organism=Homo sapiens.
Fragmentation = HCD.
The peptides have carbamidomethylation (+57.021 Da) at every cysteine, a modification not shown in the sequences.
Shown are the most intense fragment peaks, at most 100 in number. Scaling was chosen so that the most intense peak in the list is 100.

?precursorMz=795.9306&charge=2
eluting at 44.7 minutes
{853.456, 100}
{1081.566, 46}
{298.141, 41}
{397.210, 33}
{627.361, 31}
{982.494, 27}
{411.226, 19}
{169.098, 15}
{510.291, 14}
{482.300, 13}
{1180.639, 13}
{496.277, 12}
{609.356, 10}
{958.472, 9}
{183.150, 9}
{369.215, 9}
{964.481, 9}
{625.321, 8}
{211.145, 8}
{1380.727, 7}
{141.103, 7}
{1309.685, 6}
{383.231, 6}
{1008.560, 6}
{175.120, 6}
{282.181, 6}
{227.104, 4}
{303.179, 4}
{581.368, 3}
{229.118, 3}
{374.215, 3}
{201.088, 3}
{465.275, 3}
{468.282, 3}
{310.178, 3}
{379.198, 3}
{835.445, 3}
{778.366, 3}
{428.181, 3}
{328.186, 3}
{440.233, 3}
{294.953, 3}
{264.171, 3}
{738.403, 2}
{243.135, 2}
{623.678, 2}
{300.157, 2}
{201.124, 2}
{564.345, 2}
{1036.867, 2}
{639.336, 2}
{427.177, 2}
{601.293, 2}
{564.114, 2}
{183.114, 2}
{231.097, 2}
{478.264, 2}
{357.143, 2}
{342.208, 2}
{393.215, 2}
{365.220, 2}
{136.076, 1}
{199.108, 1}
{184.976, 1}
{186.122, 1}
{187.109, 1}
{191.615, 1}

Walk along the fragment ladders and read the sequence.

The neutral mass calculated from the precursor m/z 795.9306 and charge 2+ is 1589.847 Da.

y series, C-terminal end first, starting from the mass of water plus a proton (19.018):
y1 175.120: +156.102 = R
y2 303.179: +128.059 = Q
y3 374.215: +71.036 = A
y? 627.361: +253.146 = a gap (could be P + R, in either order)
y? 853.456: +226.095 = a gap (could be E + P, in either order)
y? 982.494: +129.038 = E
y? 1081.566: +99.072 = V
y? 1180.639: +99.073 = V
y? 1309.685: +129.046 = E
y? 1380.727: +71.042 = A
Between the last y ion and the whole peptide (MH+): 210.13 = a gap (could be L/I + P, in either order)

b-ion ladder, read starting at the N-terminus, from a single proton (1.007):
b2 211.145: +210.138 = a gap (could be L/I + P, in either order)
b3 282.181: +71.036 = A
b4 411.226: +129.045 = E
b5 510.291: +99.065 = V
b6 609.356: +99.065 = V
b7 738.403: +129.047 = E
b8 835.445: +97.042 = P

Between the cleavages of b 835.445 and y 627.361, by the precursor mass: 129.06 = E

Result: [210.138 Da]AEVVEPE[253.146 Da]AQR, incomplete where a mass is shown.

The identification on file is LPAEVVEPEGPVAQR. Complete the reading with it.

The gap of 210.138 is LP, calculated 210.137.
The gap of 253.146 is GPV, calculated 253.143.
Whole peptide: calculated 1589.841 Da, measured 1589.847.

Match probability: 99%
Identified fragments:
175.120	y1
303.179	y2
374.215	y3
627.361	y6
853.456	y8
982.494	y9
1081.566	y10
1180.639	y11
1309.685	y12
1380.727	y13
211.145	b2
282.181	b3
411.226	b4
510.291	b5
609.356	b6
738.403	b7
835.445	b8
264.171	b3-18
393.215	b4-18
183.150	a2
383.231	a4
482.300	a5
581.368	a6
141.103	internal-PA-28
169.098	internal-PA
199.108	internal-EP-28
201.088	internal-AE
201.124	internal-EV-28
227.104	internal-EP
229.118	internal-EV
298.141	internal-PAE
300.157	internal-AEV
310.178	internal-EVV-18
328.186	internal-EVV
397.210	internal-PAEV
496.277	internal-PAEVV
625.321	internal-PAEVVE